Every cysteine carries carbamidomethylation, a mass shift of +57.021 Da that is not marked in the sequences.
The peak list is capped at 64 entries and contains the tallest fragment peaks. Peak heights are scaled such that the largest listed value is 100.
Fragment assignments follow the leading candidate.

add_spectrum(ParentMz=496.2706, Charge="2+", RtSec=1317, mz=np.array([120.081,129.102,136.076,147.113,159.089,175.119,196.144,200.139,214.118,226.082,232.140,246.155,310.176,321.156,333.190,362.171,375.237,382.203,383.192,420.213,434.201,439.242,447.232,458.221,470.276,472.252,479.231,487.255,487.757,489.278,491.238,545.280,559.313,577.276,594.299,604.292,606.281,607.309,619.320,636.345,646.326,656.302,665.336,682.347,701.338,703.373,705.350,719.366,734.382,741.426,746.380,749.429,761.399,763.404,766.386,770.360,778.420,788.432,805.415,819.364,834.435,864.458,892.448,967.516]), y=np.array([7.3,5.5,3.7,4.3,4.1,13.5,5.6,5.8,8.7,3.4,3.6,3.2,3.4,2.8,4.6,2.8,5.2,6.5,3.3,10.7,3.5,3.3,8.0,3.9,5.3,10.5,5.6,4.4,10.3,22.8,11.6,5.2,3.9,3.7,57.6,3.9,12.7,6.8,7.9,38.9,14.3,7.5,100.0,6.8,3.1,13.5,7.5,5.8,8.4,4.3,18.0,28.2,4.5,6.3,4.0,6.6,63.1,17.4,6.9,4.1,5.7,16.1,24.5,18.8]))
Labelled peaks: {"y1": 175.119, "y2": 232.140, "y3": 333.190, "y4": 447.232, "y5": 594.299, "y6": 665.336, "y7": 778.420, "b3": 214.118, "y5-NH3": 577.276, "y7-NH3": 761.399, "p-NH3^2+": 487.757, "AFNT internal": 434.201, "imm(F)": 120.081}
Call: GGVLAFNTGR
Chance of being right: 99%
Not ruled out: none found
Monoisotopic mass: 990.5247 Da
Explained intensity: 39%
Protein: Sucrose phosphatase-like domain-containing protein (PPAR00522_LOCUS18702, A0A7S0YPN1)
Probable second peptide in the scan: QDLFNTVR/2 at m/z 496.76, with y3 375.237, y4 489.278, y5 636.345, y6 749.429, y7 864.458

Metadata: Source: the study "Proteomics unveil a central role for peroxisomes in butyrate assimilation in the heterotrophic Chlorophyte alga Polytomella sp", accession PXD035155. Sample species: Polytomella sp. SAG 198.80. Experimental condition: strain: SAG 198.80; material: cells; medium: HBP medium with butyrate (1 gC/L); time: exponential growth phase. The peptides come from proteins digested with trypsin. Measured on Q Exactive HF.